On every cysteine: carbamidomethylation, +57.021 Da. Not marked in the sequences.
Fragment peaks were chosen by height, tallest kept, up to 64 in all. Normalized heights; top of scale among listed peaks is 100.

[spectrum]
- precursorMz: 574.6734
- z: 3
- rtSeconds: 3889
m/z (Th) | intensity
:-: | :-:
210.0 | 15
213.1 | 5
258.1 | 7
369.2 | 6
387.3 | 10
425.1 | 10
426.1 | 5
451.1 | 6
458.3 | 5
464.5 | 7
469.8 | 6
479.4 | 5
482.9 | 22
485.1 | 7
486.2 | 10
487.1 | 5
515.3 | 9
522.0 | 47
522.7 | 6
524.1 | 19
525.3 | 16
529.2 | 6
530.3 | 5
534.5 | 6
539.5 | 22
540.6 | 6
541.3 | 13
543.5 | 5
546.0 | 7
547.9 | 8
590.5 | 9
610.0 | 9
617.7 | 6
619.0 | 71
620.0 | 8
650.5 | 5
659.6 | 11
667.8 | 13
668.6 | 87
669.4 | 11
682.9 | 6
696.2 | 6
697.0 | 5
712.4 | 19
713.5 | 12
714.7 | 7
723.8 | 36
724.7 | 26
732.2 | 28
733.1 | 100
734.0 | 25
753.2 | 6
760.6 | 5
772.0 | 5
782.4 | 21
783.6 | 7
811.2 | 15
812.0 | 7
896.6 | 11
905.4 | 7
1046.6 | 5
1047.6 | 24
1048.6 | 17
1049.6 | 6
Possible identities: {"TGVEVGK[Label:2H(4)]PTHFTVLTK[Label:2H(4)]": "very strong"}
Modifications: a SILAC label on K7 and a SILAC label on K16
Elemental formula: C78H120[2H]8N20O23
Calculated mass: 1720.9963 Da
Precursor neutral mass: 1720.998 Da
Fragment annotation: 258.1 b3 | 369.2 b4-H2O | 387.3 b4 | 464.5 y4 | 486.2 b5 | 515.3 a6 or y9-H2O 2+ | 522.0 y14 3+ | 541.3 y15 3+ | 543.5 b6 | 590.5 y10 2+ | 610.0 y11-H2O 2+ | 619.0 y11 2+ | 659.6 y12-H2O 2+ | 668.6 y12 2+ | 712.4 y6 | 713.5 y6 isotope | 733.1 y13 2+ | 782.4 y14 2+ | 811.2 y15 2+ | 1047.6 y9 | 1048.6 y9 isotope

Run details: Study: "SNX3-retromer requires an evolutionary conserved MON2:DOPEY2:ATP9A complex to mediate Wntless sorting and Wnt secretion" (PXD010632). The sample was sourced from Homo sapiens. Conditions of this sample: strain: RPE-1; material: cell lysate; extract: GFP nanotrap immunoprecipitation; silac channels: GFP (light), GFP-SNX3 (medium), GFP-SNX12 (heavy). The digesting enzyme was trypsin. Fragmentation was carried out by CID, with LTQ Orbitrap Velos as the instrument. Fragment tolerance: 0.5 m/z.